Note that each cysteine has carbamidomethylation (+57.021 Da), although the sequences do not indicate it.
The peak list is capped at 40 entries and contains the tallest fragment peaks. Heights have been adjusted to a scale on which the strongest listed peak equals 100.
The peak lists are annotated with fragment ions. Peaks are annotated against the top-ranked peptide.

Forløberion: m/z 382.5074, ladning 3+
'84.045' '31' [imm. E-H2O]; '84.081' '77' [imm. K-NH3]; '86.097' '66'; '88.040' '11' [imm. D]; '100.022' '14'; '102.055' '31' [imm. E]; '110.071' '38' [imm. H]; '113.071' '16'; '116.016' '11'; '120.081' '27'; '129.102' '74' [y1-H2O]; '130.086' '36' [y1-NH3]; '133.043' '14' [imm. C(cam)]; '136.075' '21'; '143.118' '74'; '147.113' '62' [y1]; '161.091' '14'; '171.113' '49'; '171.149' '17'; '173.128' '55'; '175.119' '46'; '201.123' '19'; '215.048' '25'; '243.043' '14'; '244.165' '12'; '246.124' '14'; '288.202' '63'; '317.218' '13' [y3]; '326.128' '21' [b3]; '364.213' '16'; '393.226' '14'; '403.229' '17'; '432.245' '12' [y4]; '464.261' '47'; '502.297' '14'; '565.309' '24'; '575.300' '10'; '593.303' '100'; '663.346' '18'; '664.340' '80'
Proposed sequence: GMHVCEDAVK 90%
Mods: only the fixed ones; Formula: C46H76N14O16S2; Calculated monoisotopic mass: 1144.5005 Da; Precursor mass error: -0.1 ppm; Source protein: Numb-like protein (Numbl, O08919); Position in protein: 95-104; Observed mass: 1144.500 Da; Residues the ladder does not order: G1-H3, V4-E6, A8-V9

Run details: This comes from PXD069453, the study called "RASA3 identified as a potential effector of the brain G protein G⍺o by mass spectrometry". The sample under study is from Mus musculus. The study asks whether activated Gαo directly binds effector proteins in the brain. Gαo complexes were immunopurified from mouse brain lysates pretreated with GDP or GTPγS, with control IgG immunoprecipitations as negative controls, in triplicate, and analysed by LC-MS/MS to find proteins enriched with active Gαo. Sample details: material: whole brain lysate immunoprecipitate; treatment: control IgG IP; extract: gel plug in-gel tryptic digest. The peptides come from proteins digested with trypsin. The experiment used Q Exactive Plus as its mass spectrometer.